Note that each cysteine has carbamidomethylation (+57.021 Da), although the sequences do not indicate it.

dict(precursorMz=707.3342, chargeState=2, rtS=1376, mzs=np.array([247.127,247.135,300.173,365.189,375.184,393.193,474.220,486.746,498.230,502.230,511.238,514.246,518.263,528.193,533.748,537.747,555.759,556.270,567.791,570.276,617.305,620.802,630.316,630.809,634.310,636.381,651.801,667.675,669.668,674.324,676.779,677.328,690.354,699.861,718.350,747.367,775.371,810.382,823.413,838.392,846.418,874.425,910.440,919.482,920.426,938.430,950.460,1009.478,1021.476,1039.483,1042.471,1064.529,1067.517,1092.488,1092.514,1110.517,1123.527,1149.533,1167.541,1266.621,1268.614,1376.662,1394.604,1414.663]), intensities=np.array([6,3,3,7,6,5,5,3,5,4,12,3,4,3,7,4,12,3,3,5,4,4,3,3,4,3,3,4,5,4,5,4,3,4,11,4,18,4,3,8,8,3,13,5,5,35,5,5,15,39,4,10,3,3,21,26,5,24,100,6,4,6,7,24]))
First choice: TPGHPEVGYTAGVE
Match confidence: very high, 99%
Precursor error: -2.4 ppm; Share of listed intensity explained: 63%; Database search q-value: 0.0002; Source protein: Transketolase 1 (tktA, P27302); Position in protein: 97-110; Species: Escherichia coli; Observed mass: 1412.654 Da; Peptide ends: one end was not made by the enzyme; Order taken from the database: T1-H4, P5-V7
Labelled peaks: 247.13 y2; 365.19 a4; 375.18 y4; 393.19 b4; 511.24 b10-H2O++; 555.76 b11++; 617.31 int(PGHPEV); 690.35 a7; 718.35 b7; 775.37 b8; 910.44 a9; 920.43 b9-H2O; 938.43 b9; 1021.48 y10; 1039.48 b10; 1092.51 b11-H2O; 1110.52 b11; 1149.53 b12-H2O; 1167.54 b12; 1266.62 b13

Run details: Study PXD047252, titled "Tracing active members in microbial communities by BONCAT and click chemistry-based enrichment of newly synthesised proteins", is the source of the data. Species listed for the study: Saccharomyces cerevisiae and Escherichia coli str. K-12 substr. W3110. Conditions of this sample: extract: newly synthesised protein eluate (amino acid-blocked streptavidin beads). Protease used: trypsin. Spectrometer: Bruker Daltonics timsTOF series.